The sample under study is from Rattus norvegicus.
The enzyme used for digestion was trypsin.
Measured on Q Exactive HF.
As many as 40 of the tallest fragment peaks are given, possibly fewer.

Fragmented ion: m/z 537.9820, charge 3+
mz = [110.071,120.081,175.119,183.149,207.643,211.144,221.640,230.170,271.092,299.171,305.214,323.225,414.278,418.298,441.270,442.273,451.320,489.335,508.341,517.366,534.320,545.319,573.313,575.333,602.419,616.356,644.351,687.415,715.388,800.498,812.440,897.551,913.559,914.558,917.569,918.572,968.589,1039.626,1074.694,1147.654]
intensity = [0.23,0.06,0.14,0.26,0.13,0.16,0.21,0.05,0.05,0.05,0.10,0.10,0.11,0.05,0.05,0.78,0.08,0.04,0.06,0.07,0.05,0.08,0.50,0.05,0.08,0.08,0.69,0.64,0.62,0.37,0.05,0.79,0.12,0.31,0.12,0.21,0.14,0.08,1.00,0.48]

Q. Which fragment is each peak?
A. Imm-H at 110.071; y1 at 175.119; internal PL-CO at 183.149; internal PL at 211.144; b1^2 at 221.640; internal IGQ at 299.171; tag ion at 305.214; a1 at 414.278; b1 at 442.273; a2 at 545.319; b2 at 573.313; a3 at 616.356; b3 at 644.351; y6 at 687.415; b4 at 715.388; y7 at 800.498; b5 at 812.440; y8 at 897.551; y9 at 968.589; y10 at 1039.626

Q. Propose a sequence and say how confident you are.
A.
* (tmtpro)-HMAAPLIGQLTR [very high, 99%]

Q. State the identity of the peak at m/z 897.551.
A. m/z 897.551 corresponds to y8, i.e. the last 8 residues (PLIGQLTR), charge 1+.